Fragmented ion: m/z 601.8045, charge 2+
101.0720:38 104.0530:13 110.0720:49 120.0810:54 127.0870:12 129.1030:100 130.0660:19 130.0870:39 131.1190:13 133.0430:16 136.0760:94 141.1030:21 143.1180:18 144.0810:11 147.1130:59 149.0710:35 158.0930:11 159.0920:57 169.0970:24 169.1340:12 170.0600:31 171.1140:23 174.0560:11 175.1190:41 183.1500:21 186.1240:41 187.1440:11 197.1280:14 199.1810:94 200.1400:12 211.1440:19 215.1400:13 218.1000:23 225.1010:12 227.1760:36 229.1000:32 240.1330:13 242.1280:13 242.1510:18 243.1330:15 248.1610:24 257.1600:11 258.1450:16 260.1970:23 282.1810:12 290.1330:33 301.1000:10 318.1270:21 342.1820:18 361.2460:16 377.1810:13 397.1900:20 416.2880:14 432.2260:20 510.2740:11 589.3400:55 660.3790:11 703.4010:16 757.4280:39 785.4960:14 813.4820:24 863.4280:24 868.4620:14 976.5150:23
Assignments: y(1) +K at 147.1130; y(2) +T at 248.1610; y(3) +I at 361.2460; y(5) +PM at 589.3400; y(6) +A at 660.3790; y(7) +P at 757.4280; b(2) +WM at 318.1270; y(1)-18 at 129.1030; y(1)-17 at 130.0870; y(8)-17 at 868.4620; a(2) at 290.1330; int(PAPM) at 397.1900; int(PAPMI) at 510.2740; immonium Q at 101.0720; immonium M at 104.0530; immonium W at 159.0920
Proposed peptide: WMQPAPMITK [confident, 99%]
Mods: none; Formula: C55H87N13O13S2; Calculated monoisotopic mass: 1201.5988 Da; Intensity explained: 33%; Bonds covered: 7 of 9; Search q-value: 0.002; Protein's organism: Neurospora crassa; Observed mass: 1201.594 Da

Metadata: Organism: Neurospora crassa. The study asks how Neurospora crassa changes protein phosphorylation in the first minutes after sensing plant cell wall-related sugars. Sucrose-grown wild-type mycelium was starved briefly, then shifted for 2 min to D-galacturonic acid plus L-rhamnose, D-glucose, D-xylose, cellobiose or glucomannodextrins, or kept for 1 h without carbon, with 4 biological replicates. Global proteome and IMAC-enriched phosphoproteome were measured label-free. Sample conditions: strain: FGSC 2489; genotype: wild type; medium: Vogel's salts, pre-grown on 2% sucrose; treatment: D-galacturonic acid + L-rhamnose; dose: 1 mM each; time: 2 minute. For digestion, trypsin was used. Data acquired on Q Exactive.